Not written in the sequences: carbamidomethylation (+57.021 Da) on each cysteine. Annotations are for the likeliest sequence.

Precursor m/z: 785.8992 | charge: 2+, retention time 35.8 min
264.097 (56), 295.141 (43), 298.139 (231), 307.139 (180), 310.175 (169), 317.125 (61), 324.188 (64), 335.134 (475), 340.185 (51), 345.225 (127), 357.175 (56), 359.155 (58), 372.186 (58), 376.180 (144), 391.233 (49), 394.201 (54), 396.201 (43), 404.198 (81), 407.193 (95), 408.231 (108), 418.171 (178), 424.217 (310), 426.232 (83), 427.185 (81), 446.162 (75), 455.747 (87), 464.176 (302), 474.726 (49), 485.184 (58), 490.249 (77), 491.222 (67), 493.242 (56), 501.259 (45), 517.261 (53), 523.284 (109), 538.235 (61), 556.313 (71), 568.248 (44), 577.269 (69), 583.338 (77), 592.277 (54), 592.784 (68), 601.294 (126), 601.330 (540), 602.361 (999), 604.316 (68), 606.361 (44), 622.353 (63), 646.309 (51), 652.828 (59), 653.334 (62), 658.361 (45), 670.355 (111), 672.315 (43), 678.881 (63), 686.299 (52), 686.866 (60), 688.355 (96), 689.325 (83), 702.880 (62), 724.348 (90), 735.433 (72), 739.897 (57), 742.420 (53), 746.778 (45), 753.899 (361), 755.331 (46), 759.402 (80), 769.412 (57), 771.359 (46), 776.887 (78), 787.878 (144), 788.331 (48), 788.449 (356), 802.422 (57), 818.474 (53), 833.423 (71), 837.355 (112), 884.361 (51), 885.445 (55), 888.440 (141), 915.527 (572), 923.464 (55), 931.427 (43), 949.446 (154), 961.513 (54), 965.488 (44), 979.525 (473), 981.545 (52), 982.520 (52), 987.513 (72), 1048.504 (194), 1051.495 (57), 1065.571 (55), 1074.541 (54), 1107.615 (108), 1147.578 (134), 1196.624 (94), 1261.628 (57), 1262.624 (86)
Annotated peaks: none
Call: unassigned
Measured neutral mass: 1569.784 Da

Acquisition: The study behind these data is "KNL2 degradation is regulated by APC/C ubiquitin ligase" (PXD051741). In terms of species, the sample is from Arabidopsis thaliana. Recorded for this sample: extract: IgG bead affinity purification, in-gel tryptic digest. For digestion, trypsin was used. Data acquired on maXis.